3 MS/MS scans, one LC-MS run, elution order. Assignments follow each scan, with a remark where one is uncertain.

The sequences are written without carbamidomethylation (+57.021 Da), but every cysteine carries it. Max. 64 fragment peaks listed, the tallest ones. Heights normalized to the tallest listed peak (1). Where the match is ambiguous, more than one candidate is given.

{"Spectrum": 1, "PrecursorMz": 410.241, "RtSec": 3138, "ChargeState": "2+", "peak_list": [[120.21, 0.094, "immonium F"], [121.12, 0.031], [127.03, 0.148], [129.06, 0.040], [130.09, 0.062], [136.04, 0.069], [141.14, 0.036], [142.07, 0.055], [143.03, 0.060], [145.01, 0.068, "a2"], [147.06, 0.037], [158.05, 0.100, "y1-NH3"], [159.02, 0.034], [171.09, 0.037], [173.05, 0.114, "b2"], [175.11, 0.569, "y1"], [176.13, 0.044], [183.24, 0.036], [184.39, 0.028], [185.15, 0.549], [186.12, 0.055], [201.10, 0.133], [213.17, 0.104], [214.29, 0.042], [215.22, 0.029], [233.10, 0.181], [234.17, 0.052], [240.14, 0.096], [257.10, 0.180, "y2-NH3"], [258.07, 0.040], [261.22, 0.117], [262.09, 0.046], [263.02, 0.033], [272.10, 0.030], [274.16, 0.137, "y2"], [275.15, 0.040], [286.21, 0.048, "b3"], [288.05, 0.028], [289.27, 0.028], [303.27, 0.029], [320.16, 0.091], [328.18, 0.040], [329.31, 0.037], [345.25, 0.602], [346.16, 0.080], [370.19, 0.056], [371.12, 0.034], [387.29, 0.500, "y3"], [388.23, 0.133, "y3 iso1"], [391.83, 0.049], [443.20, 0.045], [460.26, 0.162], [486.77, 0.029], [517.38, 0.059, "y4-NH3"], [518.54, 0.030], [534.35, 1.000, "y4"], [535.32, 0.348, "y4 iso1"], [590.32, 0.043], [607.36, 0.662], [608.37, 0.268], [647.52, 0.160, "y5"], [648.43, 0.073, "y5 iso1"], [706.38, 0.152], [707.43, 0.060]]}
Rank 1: GDIFLVR - probable
Calculated monoisotopic mass: 818.4650 Da
Cleavages seen: 5 of 6
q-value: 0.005
Taxon: Homo sapiens

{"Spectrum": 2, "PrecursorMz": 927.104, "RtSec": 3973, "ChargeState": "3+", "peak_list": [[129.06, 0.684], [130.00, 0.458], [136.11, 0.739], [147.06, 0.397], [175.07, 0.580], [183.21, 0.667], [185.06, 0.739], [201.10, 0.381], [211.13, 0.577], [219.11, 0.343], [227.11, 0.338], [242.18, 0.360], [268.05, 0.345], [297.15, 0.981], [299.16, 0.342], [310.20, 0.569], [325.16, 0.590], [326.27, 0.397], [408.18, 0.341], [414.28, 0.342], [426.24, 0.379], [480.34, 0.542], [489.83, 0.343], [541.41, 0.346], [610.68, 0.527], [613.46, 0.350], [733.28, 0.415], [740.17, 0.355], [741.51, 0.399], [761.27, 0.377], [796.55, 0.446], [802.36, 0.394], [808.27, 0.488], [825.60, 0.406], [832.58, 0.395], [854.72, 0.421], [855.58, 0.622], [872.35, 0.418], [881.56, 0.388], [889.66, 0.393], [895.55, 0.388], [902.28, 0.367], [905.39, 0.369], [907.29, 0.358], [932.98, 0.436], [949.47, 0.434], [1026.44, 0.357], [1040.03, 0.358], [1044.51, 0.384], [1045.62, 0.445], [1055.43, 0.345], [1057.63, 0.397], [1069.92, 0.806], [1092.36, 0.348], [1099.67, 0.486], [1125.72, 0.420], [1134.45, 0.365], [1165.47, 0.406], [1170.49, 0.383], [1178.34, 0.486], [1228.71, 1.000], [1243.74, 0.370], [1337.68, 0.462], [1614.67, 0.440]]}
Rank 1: unidentified

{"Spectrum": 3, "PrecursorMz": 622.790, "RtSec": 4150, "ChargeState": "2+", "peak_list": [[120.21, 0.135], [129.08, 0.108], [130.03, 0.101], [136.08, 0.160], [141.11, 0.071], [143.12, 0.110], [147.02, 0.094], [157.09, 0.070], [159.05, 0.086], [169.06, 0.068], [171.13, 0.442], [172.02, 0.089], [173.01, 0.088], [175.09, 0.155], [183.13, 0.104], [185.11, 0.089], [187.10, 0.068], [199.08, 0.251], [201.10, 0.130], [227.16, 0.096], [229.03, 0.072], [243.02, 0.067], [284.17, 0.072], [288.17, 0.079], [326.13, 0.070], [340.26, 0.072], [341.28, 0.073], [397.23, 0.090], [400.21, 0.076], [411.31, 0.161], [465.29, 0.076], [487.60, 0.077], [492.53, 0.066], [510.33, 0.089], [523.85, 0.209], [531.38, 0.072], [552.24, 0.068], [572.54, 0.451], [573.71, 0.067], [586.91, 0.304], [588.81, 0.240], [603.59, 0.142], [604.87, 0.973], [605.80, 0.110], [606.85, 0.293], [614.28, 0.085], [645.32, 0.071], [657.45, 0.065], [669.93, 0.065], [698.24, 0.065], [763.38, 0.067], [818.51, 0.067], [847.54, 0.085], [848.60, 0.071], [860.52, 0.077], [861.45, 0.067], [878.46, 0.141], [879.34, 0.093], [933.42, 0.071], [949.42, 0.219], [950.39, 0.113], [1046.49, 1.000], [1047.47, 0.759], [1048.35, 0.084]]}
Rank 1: unassigned

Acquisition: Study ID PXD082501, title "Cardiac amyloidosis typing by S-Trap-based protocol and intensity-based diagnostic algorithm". The biological material was derived from Homo sapiens. The protease here was trypsin. Peptides were fragmented with HCD and the spectra were recorded on Orbitrap Fusion. Fragment masses are of low resolution, good to about 0.5 m/z.